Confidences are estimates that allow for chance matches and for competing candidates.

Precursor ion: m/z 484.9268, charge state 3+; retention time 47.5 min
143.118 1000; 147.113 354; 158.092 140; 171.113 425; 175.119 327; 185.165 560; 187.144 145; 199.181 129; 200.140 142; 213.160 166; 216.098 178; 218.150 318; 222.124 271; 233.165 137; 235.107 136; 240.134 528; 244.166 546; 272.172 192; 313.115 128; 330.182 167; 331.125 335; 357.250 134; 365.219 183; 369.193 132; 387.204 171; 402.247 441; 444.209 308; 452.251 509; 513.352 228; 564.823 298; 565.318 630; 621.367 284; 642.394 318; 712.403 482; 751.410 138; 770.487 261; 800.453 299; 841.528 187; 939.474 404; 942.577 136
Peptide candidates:
1. VASQKGMSVYGLGR, probability 0.90
Chemical formula: C62H105N19O19S
Calculated monoisotopic mass: 1451.7555 Da
Matched intensity: 29%
Observed mass: 1451.759 Da
Residues whose order the peaks leave open: V1-A2, S3-K5, G6-M7, S8-Y10, G11-G13
Ion assignments:
mz,ion
175.119,y1
402.247,y4
751.410,y7
939.474,y9
171.113,b2
158.092,y1-NH3
240.134,b3-H2O
143.118,a2
Likely also present: VLLGETAKEKLPR (3+, m/z 485.30): b2 213.160, y2 272.172, y4 513.352, y5 642.394, y6 770.487, y7 841.528, y8 942.577

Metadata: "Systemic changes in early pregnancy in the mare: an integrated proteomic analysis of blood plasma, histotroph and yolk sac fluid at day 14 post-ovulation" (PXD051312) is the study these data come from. Origin (species): Equus caballus. The study examines systemic proteome changes in early equine pregnancy by comparing blood plasma from pregnant and non-pregnant Thoroughbred mares at day 14 after ovulation. Plasma results were aligned with proteomes of uterine fluid (histotroph) and conceptus yolk sac fluid from 14-day pregnant mares. Digested with trypsin. Fragmented by HCD.